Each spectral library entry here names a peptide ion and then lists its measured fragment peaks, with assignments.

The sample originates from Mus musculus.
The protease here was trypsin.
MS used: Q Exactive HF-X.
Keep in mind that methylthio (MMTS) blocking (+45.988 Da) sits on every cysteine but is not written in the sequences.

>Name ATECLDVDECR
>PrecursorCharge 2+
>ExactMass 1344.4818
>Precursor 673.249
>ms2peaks
100.256|23%
102.056|43% [imm E]
110.938|35%
125.537|22%
136.076|28%
145.097|52% [a2]
155.081|81% [b2-H2O]
155.281|23%
171.077|60%
173.092|37% [b2]
175.119|37% [y1]
183.535|29%
188.468|28%
189.890|28%
212.660|22%
221.623|25%
229.120|24% [int(LD)]
236.624|25%
281.498|24%
324.116|46% [y2]
343.594|28%
453.157|38% [y3]
494.208|26%
541.224|27%
568.191|30% [y4]
667.254|44% [y5]
782.279|100% [y6]
934.736|26%
1044.364|58% [y8]
1173.394|30% [y9]
Posterior probability: 99%